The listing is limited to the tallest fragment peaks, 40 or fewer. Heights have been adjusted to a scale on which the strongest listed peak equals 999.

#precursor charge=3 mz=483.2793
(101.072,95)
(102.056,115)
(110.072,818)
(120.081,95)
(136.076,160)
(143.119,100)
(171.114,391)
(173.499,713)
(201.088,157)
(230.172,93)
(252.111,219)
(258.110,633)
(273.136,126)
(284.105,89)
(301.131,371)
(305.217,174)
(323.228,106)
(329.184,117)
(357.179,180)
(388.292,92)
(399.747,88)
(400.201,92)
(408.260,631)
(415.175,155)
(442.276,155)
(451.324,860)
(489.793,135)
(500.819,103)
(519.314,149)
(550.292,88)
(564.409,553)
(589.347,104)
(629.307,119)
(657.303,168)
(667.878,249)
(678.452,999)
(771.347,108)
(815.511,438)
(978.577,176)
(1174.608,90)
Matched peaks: {"451.324": "y1 +K[+304.2071]", "564.409": "y2 +L", "678.452": "y3 +N", "815.511": "y4 +H", "408.260": "y4(2+)", "978.577": "y5 +Y", "489.793": "y5(2+)", "667.878": "y9(2+)", "171.114": "b2 +IG", "399.747": "y4-17(2+)", "143.119": "a2", "201.088": "int(AE)", "252.111": "int(HN)", "258.110": "int(GAE)", "273.136": "int(YH-28)", "301.131": "int(YH)", "357.179": "int(GAEV)", "400.201": "int(VYH)", "415.175": "int(YHN)", "102.056": "imm(E)", "110.072": "imm(H)", "136.076": "imm(Y)", "305.217": "cleaved tag"}
Possible peptides:
  IGAEVYHNLK[+304.2071], near certain
PTMs: a TMTpro tag on K10
Calculated mass: 1446.8156 Da
Share of listed intensity explained: 76%
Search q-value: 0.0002
Order not fixed by the main ion series: A3-V5

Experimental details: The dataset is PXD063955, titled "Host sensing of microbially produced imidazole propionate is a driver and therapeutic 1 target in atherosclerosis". The biological source of the sample is Mus musculus. Digested with trypsin. Instrument: Orbitrap Fusion, HCD.